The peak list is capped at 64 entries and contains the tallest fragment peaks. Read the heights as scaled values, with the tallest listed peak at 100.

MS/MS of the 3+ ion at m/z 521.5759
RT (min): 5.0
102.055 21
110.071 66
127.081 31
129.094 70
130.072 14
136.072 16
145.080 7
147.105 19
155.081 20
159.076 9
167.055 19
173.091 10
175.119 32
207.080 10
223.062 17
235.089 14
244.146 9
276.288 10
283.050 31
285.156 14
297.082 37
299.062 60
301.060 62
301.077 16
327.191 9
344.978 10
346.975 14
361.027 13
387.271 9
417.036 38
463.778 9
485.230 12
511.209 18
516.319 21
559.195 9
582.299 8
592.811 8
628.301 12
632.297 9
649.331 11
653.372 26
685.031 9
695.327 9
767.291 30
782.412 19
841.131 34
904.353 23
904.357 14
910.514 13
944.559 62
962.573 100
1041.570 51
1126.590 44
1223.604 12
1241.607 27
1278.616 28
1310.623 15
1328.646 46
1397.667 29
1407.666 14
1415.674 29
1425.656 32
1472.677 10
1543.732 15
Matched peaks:
y1 +R	175.12
y3 +VI	387.27
y4 +E	516.32
y5 +H	653.37
y5²⁺	327.19
y6 +E	782.41
y7 +K	910.51
y9 +TD	1126.59
y10 +D	1241.61
y11 +S	1328.65
y12 +S	1415.67
y10-H2O	1223.60
y11-H2O	1310.62
y12-H2O	1397.67
a2	207.08
E immonium	102.06
H immonium	110.07
Hits:
1) M[Oxidation]SSDTDKEHEVIR - 0.99
Modifications: oxidation on M1; Chemical formula: C62H103N19O26S; Error: +1.0 ppm; Matched intensity: 28%; Bonds covered: 10 of 12; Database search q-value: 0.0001; Observed mass: 1561.706 Da

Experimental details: Cleavage enzyme: trypsin.